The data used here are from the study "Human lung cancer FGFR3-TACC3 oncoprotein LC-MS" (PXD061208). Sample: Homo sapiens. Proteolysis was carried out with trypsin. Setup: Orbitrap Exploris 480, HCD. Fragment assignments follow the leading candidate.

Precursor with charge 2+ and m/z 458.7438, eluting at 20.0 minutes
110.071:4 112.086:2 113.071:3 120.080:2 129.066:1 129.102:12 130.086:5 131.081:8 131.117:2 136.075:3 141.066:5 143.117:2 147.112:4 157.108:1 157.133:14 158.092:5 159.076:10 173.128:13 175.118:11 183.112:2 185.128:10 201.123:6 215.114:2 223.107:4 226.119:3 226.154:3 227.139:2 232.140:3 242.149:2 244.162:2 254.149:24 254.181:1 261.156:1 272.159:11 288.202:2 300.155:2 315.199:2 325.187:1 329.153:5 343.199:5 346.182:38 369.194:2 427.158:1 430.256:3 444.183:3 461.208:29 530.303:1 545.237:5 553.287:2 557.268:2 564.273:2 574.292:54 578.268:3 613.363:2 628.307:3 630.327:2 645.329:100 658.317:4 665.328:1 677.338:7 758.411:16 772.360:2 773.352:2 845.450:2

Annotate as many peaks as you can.
175.118 is y1, 232.140 is y2, 346.182 is y3, 461.208 is y4, 574.292 is y5, 645.329 is y6, 758.411 is y7, 845.450 is y8, 159.076 is b2, 272.159 is b3, 343.199 is b4, 157.108 is y1-H2O, 158.092 is y1-NH3, 215.114 is y2-NH3, 329.153 is y3-NH3, 444.183 is y4-NH3, 557.268 is y5-NH3, 628.307 is y6-NH3, 141.066 is b2-H2O, 254.149 is b3-H2O, 325.187 is b4-H2O, 131.081 is a2, 244.162 is a3, 315.199 is a4, 157.133 is internal-IA-CO, 173.128 is internal-SI-CO, 183.112 is internal-SI-H2O, 185.128 is internal-IA, 201.123 is internal-SI, 300.155 is internal-AID, 112.086 is imm R-NH3

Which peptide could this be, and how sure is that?
ASIAIDNGR
Reliability: near certain, 99%

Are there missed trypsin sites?
No missed sites.

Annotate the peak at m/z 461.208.
m/z 461.208 is due to y4, that is, the last 4 residues (DNGR), charge 1+.